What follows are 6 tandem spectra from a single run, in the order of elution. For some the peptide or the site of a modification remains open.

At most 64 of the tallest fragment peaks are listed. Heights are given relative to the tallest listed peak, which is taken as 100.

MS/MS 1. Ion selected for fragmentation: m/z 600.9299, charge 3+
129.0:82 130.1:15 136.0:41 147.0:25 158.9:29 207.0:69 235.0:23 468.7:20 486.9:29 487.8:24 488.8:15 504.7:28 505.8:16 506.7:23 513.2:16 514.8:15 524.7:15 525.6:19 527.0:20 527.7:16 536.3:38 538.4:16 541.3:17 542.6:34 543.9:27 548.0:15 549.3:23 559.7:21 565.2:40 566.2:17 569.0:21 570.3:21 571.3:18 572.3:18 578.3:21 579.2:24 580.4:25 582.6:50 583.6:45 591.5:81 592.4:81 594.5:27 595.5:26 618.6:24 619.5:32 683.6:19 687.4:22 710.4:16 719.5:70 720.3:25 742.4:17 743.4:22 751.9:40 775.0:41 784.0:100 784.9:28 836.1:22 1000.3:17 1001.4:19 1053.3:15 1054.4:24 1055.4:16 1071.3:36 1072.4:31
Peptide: AYEAENDKDE[Carbamidomethyl]M[Oxidation]ERK
Assignment confidence: 30%
Runners-up: AYEAENDKD[Carbamidomethyl]EM[Oxidation]ERK (confidence 30%); AYEAENDKDEM[Oxidation]E[Carbamidomethyl]RK (confidence 5%)
Fragment assignments, assuming the first: 784.0 -> y12 2+ | 129.0 -> y1-H2O | 719.5 -> y11 2+ | 207.0 -> a2 | 136.0 -> Y immonium | 619.5 -> y9 2+ | 504.7 -> y7 2+ | 147.0 -> y1 | 579.2 -> y4 | 235.0 -> b2

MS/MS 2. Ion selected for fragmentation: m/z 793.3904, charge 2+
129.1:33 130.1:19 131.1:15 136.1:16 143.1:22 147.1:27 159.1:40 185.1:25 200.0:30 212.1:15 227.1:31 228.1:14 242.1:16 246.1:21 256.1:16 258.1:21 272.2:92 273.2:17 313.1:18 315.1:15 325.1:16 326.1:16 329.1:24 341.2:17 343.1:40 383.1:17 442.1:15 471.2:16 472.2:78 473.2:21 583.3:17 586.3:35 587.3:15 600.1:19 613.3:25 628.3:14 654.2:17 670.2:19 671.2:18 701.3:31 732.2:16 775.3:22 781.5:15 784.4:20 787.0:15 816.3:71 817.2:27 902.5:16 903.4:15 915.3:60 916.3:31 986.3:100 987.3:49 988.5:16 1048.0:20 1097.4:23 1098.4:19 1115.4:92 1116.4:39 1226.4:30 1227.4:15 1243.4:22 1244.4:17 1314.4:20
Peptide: SALAQEAVDDNPEVK
Assignment confidence: 99%
Source protein: aldehyde dehydrogenase (NAD(+)) (A0A913Y8K8)
Fragment assignments: 986.3 -> y9 | 272.2 -> b3 | 1115.4 -> y10 | 472.2 -> y4 | 816.3 -> y7 | 915.3 -> y8 | 987.3 -> y9 isotope | 159.1 -> b2 | 343.1 -> b4 | 1116.4 -> y10 isotope | 586.3 -> y5 | 129.1 -> y1-H2O | 916.3 -> y8 isotope | 701.3 -> y6 | 147.1 -> y1 | 817.2 -> y7 isotope | 1097.4 -> b11-NH3 or y10-H2O | 1243.4 -> y11 | 473.2 -> y4 isotope | 246.1 -> y2 | 1314.4 -> y12 | 784.4 -> p-H2O 2+ | 600.1 -> b6 | 654.2 -> b7-NH3 | 583.3 -> b6-NH3 | 1244.4 -> y11 isotope | 471.2 -> b5 | 325.1 -> b4-H2O | 587.3 -> y5 isotope | 315.1 -> a4

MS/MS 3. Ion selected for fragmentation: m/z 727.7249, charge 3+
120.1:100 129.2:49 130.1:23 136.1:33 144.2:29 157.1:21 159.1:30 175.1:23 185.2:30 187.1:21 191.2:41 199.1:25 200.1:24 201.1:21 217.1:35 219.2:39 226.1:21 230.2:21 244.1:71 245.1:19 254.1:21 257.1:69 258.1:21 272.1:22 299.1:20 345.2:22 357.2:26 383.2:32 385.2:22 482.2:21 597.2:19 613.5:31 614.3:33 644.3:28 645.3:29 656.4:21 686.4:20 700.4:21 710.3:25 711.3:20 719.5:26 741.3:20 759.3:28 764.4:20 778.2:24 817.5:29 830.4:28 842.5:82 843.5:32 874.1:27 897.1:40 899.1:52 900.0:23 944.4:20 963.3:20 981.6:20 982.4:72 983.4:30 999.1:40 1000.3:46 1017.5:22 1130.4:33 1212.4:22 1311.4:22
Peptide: IASLIGVEGGHAIDSSLD[Carbamidomethyl]TLR
Assignment confidence: 35%
Runners-up: IASLIGVEGGHAID[Carbamidomethyl]SSLDTLR (confidence 25%); IASLIGVE[Carbamidomethyl]GGHAIDSSLDTLR (confidence 5%)
Fragment assignments, assuming the first: 842.5 -> y16 2+ | 244.1 -> a3 | 899.1 -> y17 2+ | 897.1 -> b18 2+ | 999.1 -> y19 2+ | 185.2 -> b2 | 830.4 -> y7-H2O | 175.1 -> y1 | 272.1 -> b3 | 385.2 -> b4 | 656.4 -> y5-H2O | 254.1 -> b3-H2O | 482.2 -> y8 2+ | 157.1 -> a2 or y1-H2O | 764.4 -> y14 2+ | 963.3 -> y8

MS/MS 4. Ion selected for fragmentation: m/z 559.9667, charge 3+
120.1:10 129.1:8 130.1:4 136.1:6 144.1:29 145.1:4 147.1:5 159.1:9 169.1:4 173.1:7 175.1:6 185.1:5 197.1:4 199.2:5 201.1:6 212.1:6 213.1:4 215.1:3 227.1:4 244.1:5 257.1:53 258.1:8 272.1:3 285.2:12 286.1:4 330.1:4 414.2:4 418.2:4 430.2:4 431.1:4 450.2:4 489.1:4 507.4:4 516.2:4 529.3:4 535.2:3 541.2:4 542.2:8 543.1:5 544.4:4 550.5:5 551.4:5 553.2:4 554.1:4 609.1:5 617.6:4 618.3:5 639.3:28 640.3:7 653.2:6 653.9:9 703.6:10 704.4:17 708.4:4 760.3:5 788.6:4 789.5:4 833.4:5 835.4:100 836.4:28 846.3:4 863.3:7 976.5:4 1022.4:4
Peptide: TGLTAEEID[Carbamidomethyl]QLFKR
Assignment confidence: 65%
Fragment assignments: 285.2 -> y2-H2O | 703.6 -> y11 2+ | 120.1 -> F immonium | 159.1 -> b2 | 863.3 -> y6 | 175.1 -> y1 | 244.1 -> a3 | 976.5 -> y7 | 450.2 -> y3 | 272.1 -> b3

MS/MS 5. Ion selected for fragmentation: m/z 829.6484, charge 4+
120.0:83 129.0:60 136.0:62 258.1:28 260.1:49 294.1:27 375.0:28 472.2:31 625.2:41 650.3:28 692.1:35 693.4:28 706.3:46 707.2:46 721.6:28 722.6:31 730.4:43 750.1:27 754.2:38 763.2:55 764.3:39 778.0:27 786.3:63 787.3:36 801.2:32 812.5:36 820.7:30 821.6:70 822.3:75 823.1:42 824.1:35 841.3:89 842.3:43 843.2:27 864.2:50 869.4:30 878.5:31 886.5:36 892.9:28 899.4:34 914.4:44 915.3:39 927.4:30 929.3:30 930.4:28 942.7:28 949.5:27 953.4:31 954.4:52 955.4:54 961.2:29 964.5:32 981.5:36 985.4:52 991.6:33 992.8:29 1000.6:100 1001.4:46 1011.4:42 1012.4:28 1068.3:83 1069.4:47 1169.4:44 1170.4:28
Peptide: VH[Carbamidomethyl]GSYEALKGGQTGEALEDFTGGLSESYDLK
Assignment confidence: 60%
Runners-up: VHGSYE[Carbamidomethyl]ALKGGQTGEALEDFTGGLSESYDLK (confidence 5%)
Fragment assignments, assuming the first: 1000.6 -> b19 2+ | 841.3 -> y7 | 1068.3 -> y10 | 120.0 -> F immonium | 822.3 -> b16 2+ | 786.3 -> b15 2+ | 136.0 -> Y immonium | 129.0 -> y1-H2O | 954.4 -> y8 | 260.1 -> y2 | 1069.4 -> y10 isotope | 1169.4 -> y11 | 914.4 -> b8 | 842.3 -> y7 isotope | 730.4 -> b6 | 1011.4 -> y9 | 625.2 -> y5 | 754.2 -> y6 | 801.2 -> b7 | 878.5 -> b17 2+ | 869.4 -> b17-H2O 2+ | 1170.4 -> y11 isotope | 693.4 -> b13 2+ | 1012.4 -> y9 isotope | 721.6 -> b14 2+ | 942.7 -> b18 2+ | 375.0 -> y3 | 750.1 -> b21 3+ | 294.1 -> b2

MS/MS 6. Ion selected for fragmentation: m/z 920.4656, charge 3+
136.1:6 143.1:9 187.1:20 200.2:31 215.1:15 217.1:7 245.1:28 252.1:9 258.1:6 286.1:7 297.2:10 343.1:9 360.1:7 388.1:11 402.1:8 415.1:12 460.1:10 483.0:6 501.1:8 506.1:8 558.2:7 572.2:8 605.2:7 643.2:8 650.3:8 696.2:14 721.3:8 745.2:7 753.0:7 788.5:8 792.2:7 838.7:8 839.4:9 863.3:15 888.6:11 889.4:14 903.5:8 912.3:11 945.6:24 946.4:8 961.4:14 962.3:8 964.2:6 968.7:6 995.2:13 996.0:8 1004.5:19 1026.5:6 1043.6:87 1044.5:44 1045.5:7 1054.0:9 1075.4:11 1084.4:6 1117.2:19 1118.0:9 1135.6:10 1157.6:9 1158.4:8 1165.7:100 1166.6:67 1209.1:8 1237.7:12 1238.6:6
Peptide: DVAGSPFPVNVTAQEAVSE[Carbamidomethyl]VGRPYGR
Assignment confidence: 20%
Runners-up: DVAGSPFPVNVTAQE[Carbamidomethyl]AVSEVGRPYGR (confidence 15%)
Fragment assignments, assuming the first: 1165.7 -> y21 2+ | 1043.6 -> y19 2+ | 945.6 -> y17 2+ | 187.1 -> a2 | 1117.2 -> y20 2+ | 215.1 -> b2 | 696.2 -> y19 3+ | 995.2 -> y18 2+ | 1237.7 -> y23 2+ or b13-H2O | 888.6 -> y16 2+ | 343.1 -> b4 | 1209.1 -> y22 2+ | 788.5 -> y14 2+ | 286.1 -> b3 | 745.2 -> y20 3+ | 753.0 -> y13 2+ | 136.1 -> Y immonium | 258.1 -> a3

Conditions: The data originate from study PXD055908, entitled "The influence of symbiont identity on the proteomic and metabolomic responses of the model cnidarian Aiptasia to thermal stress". Sample species: Exaiptasia diaphana. The study asks how the identity of the dinoflagellate symbiont (native Breviolum minutum versus non-native Symbiodinium microadriaticum or Durusdinium trenchii) shapes the host proteome and metabolome response of the anemone Aiptasia to heat stress. Inoculated anemones were kept at control temperature or ramped to 32 °C, with 5 replicate jars per symbiont and temperature, and the host fraction was analysed. Host fraction separated from symbionts by centrifugation, freeze-dried; proteins from metabolite-extraction pellet by filter-aided prep (SDC, reduction, alkylation, trypsin), C18 desalting; nanoLC C18 gradient, Orbitrap Fusion Lumos DDA top-20 HCD, ion-trap MS2. Sample conditions: material: host tissue fraction (symbionts removed). The digestion used trypsin. For these measurements the instrument was Orbitrap Fusion Lumos and fragmentation was done by HCD. MS2 resolution: low (0.5 m/z tolerance).